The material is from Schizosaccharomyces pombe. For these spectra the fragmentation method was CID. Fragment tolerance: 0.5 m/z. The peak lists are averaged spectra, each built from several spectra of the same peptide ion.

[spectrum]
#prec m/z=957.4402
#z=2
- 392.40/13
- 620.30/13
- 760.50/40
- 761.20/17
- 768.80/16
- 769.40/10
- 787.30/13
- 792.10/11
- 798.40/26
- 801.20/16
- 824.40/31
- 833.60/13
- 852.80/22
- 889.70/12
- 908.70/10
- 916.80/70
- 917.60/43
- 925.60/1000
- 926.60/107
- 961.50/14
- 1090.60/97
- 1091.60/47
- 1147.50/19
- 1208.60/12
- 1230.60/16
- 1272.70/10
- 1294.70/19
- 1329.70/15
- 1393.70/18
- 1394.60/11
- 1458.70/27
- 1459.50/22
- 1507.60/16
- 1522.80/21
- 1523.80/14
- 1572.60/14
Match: LAEQAERYEGM[Oxidation]VENMK
Confidence: 0.90
Alternative assignments: none
Monoisotopic mass: 1912.8659 Da
Ions assigned: 620.30 (y5+); 824.40 (y7+); 798.40 (b7+); 961.50 (b8+); 1090.60 (b9+); 1393.70 (b12+); 1522.80 (b13+); 1091.60 (b9+ iso1); 1394.60 (b12+ iso1); 1523.80 (b13+ iso1)